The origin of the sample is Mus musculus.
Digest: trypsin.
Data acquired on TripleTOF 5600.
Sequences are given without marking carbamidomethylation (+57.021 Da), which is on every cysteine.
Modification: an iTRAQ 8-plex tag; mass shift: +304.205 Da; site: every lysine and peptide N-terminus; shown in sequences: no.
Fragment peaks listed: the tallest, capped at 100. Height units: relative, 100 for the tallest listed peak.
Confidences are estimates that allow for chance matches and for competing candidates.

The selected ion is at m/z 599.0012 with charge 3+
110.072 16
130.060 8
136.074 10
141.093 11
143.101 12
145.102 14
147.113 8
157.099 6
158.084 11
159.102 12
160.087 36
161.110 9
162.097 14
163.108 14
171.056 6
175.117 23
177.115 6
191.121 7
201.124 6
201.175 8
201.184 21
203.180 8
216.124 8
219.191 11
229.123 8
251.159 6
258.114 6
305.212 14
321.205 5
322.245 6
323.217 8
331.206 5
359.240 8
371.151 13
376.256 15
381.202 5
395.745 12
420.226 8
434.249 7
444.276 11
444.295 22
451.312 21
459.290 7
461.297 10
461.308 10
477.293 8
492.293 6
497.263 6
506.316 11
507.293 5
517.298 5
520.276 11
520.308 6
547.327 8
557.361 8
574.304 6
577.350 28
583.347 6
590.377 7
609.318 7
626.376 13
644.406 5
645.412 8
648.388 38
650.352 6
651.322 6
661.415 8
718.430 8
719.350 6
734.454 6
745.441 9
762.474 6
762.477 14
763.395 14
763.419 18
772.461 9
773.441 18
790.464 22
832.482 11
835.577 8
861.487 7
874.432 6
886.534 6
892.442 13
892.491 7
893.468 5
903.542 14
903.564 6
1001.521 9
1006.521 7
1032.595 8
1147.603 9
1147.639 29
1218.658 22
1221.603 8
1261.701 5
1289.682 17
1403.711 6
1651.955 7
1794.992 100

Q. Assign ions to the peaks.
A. 175.117: y1, 359.240: y3, 506.316: y4, 577.350: y5, 648.388: y6, 763.419: y7, 892.442: y8, 1221.603: y11, 461.308: b1, 790.464: b4, 395.745: b4 2+, 903.564: b5, 1032.595: b6, 1147.639: b7, 1218.658: b8, 1289.682: b9, 874.432: y8-H2O, 557.361: b2-NH3, 644.406: b3-NH3, 772.461: b4-H2O, 773.441: b4-NH3, 886.534: b5-NH3, 762.477: a4, 1261.701: a9, 1794.992: p, 305.212: whole tag

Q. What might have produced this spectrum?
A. RISEIEDAAFLAR
Match probability: 99%

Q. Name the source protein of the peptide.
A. Erlin-1 (Erlin1, Q91X78), residues 243 to 255.

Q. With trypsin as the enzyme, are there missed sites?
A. 1, after R1.